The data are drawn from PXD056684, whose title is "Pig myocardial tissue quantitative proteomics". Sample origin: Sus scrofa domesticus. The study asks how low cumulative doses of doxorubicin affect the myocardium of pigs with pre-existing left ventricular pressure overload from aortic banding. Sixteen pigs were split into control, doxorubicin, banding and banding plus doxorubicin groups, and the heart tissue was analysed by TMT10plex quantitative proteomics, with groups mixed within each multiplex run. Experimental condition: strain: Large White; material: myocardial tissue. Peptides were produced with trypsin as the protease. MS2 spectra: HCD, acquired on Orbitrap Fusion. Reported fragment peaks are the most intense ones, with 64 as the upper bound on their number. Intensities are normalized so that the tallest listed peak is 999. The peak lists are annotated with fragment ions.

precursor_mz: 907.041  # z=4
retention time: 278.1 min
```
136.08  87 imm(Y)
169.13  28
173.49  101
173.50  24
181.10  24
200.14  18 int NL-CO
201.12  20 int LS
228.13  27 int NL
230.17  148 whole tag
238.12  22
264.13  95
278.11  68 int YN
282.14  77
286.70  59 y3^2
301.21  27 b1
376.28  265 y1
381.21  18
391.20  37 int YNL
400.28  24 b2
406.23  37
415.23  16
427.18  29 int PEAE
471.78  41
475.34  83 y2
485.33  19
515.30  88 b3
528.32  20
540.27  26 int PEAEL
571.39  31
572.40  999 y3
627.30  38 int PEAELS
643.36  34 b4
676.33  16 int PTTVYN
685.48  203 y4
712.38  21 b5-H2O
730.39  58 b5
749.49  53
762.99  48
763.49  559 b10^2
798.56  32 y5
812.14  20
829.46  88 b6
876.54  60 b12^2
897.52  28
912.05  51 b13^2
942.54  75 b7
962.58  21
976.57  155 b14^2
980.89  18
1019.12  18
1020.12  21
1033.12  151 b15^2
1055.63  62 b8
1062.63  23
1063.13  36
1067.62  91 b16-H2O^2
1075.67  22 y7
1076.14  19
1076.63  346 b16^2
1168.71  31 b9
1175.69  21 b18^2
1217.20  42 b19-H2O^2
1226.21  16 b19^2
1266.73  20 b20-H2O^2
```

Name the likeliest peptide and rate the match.
(+229.16)-AVDQSVLLLK(+229.16)PEAELSPTTVYNLLPVK(+229.16)
Probability: 0.99